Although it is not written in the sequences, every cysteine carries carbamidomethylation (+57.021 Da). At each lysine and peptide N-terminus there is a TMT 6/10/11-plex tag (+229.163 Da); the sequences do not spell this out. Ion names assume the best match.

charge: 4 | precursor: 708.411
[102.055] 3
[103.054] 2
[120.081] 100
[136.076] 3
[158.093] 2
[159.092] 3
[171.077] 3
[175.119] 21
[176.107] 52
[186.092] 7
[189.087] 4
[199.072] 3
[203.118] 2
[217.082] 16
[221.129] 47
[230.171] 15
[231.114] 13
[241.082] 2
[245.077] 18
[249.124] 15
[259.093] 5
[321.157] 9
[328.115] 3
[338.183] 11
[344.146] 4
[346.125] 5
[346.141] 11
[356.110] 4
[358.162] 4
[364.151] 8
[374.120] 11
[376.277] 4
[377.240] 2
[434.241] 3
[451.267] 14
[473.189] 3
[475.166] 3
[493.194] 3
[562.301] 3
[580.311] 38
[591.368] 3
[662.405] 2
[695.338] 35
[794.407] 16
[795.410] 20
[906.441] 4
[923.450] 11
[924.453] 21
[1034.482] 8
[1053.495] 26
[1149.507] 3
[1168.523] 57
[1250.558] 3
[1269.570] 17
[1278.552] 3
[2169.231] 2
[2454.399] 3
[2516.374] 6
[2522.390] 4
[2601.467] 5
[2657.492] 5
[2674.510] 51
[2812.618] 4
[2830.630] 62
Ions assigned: 120.08 imm(F), 2830.63 prec, 230.17 intact tag, 376.28 y1, 102.06 imm(E), 2454.40 y18, 591.37 y3, 2169.23 b15, 662.41 y4, 377.24 b1
Leading candidate: FASAAKEGATKFGSQASQK, probability 0.60; else anything else, probability 0.40

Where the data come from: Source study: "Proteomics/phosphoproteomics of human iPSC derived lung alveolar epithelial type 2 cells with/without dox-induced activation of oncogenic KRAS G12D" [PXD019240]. Sample source (organism): Homo sapiens. Digestion was done with trypsin. Run on Q Exactive HF-X. Fragment m/z values are singly charged equivalents where a charge could be assigned, and as recorded otherwise.